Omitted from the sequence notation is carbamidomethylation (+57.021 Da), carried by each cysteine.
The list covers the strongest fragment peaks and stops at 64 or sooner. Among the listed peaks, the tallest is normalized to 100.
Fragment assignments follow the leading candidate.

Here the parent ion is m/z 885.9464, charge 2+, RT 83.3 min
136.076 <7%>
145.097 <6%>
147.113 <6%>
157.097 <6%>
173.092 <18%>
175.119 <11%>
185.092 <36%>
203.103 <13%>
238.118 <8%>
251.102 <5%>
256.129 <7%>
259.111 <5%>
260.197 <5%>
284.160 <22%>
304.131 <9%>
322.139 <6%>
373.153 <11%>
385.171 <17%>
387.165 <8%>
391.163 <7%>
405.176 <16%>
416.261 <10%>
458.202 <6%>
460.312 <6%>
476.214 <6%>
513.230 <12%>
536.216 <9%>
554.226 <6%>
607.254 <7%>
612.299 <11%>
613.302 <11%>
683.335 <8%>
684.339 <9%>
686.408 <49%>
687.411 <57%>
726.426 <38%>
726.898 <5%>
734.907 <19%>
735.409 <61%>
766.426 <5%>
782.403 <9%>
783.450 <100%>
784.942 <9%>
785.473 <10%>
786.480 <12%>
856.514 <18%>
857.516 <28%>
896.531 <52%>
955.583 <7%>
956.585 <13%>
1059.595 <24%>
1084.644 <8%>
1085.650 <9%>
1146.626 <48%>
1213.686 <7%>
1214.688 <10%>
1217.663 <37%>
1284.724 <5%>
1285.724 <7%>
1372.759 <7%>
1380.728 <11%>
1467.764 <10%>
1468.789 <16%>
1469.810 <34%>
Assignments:
m/z 136.076: imm. Y
m/z 145.097: a2
m/z 173.092: b2
m/z 175.119: y1
m/z 251.102: internal SY
m/z 304.131: b3
m/z 322.139: internal SYA
m/z 373.153: b4-H2O
m/z 391.163: b4
m/z 416.261: y3
m/z 536.216: b5-H2O
m/z 554.226: b5
m/z 607.254: b6-H2O
m/z 726.426: y6
m/z 766.426: y7-NH3
m/z 783.450: y7
m/z 896.531: y8
m/z 1059.595: y9
m/z 1146.626: y10
m/z 1217.663: y11
m/z 1380.728: y12
m/z 1467.764: y13
Candidates, best first: {"TAMSYASYLGPNVQIR": 0.99}
Modifications: none
Chemical formula: C78H123N21O24S
Matched intensity: 41%
Cleavages seen: 11 of 15
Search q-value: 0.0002
Protein: M13 family peptidase (A0A0F7SIT7)
Location: 531-546
Measured neutral mass: 1769.878 Da
Order taken from the database: T1-A2, P11-V13, Q14-I15

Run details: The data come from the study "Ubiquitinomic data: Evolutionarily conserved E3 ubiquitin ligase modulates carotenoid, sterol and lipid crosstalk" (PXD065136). The origin of the sample is Phaffia rhodozyma. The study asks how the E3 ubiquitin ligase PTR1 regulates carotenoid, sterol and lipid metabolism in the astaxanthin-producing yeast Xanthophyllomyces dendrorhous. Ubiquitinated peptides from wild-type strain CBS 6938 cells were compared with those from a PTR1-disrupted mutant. Proteins were extracted from 12 h cultures in urea buffer, alkylated with iodoacetamide, digested with trypsin and desalted on C18. K-ε-GG peptides were enriched by antibody. Analysis used nanoLC C18 on a Q Exactive HF-X in positive mode, DDA top20 with HCD. Protein digestion was performed with trypsin. The measurements used Q Exactive HF-X as the mass spectrometer and HCD for fragmentation.